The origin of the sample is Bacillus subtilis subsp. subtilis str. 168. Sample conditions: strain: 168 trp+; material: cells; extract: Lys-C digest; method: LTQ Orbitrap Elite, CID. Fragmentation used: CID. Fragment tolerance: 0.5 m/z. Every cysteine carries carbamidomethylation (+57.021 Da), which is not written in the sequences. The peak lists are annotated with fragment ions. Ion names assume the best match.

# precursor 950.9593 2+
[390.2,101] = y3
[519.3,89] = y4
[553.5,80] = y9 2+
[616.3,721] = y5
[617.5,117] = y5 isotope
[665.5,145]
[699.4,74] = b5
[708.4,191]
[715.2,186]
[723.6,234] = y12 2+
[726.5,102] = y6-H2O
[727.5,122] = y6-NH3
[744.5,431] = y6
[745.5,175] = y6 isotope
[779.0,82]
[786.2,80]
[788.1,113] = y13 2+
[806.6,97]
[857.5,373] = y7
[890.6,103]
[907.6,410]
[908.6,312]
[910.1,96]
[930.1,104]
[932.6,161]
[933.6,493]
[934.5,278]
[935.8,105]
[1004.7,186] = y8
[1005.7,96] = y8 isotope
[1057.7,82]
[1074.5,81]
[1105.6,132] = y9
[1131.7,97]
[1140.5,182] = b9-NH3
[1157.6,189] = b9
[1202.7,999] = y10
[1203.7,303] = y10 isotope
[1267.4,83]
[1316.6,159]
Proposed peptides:
1. YYEENPTFIQPESRK [0.99]
Elemental formula: C86H125N21O28
Error: +2.0 ppm
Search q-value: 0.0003
Protein: Methionine--tRNA ligase (metG, P37465)
Residues: 187-201
Protein's organism: Bacillus subtilis
Observed mass: 1899.904 Da
Order taken from the database: E4-N5, S13-K15